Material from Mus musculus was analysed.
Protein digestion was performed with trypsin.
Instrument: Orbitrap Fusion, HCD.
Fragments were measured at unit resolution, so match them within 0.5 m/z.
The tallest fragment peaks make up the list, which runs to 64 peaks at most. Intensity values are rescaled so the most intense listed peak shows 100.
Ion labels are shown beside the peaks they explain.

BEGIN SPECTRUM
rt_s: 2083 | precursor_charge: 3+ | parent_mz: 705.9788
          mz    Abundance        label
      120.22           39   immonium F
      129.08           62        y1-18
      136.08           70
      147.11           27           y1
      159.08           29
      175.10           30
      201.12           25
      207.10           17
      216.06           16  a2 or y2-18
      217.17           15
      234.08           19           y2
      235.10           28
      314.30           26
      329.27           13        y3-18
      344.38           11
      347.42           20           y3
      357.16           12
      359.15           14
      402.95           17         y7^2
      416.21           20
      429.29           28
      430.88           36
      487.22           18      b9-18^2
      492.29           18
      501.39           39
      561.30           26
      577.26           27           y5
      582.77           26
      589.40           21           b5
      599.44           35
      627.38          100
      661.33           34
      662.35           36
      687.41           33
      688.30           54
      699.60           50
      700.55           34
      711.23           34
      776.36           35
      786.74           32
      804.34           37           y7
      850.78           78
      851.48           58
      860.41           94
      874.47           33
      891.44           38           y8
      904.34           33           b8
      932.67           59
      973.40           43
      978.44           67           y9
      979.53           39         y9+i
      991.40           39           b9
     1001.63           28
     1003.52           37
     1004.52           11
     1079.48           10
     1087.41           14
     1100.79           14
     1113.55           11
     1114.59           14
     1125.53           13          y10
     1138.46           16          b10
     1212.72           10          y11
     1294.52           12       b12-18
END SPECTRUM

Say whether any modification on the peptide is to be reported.
No, there is none to report.

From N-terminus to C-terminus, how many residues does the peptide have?
Residue count: 19.

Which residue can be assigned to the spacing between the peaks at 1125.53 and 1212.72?
The two peaks differ by 87.19; this matches serine (S), residue mass 87.03.

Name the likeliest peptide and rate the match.
1) KDSEEGEESFSSVQDDLSK [99%]

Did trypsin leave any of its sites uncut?
Missed cleavage count: 1; located after K1.

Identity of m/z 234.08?
The peak at m/z 234.08 belongs to y2, i.e. the last 2 residues (SK), charge 1+.